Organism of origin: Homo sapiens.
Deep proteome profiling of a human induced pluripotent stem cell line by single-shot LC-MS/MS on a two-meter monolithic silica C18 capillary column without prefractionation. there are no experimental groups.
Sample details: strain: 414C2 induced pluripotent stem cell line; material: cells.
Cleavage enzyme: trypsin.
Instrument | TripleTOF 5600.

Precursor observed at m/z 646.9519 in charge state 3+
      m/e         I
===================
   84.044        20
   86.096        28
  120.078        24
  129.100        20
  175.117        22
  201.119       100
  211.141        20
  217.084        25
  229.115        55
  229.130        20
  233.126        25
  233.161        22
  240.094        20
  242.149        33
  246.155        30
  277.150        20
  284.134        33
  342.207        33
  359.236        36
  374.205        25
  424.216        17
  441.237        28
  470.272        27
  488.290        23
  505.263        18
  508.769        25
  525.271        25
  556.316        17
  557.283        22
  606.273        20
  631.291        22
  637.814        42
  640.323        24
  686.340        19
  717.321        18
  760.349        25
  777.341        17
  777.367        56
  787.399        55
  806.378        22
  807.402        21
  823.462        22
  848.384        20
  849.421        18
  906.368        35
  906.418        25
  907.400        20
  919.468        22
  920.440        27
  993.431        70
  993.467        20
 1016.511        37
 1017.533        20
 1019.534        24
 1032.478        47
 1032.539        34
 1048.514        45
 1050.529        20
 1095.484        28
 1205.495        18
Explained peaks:
175.117 → y_1 +R
246.155 → y_2 +A
359.236 → y_3 +L
488.290 → y_4 +E
777.367 → y_6 +EC[Carbamidomethyl]
993.431 → y_8 +SE
229.115 → b_2 +DI
342.207 → b_3 +L
557.283 → b_5 +QS
717.321 → b_6 +C[Carbamidomethyl]
229.130 → y_2-NH3
470.272 → y_4-H2O
631.291 → y_5-NH3
1205.495 → y_10-NH3
84.044 → immonium E-H2O
86.096 → immonium L/I
Match: DILQSC[Carbamidomethyl]QTSEEC[Carbamidomethyl]ELAR
Estimated probability: 0.99
PTMs: carbamidomethylation on C6 and carbamidomethylation on C12; Share of listed intensity explained: 29%; Cleavages seen: 10 of 15; Protein match: Multiple inositol polyphosphate phosphatase 1 (MINPP1, Q9UNW1)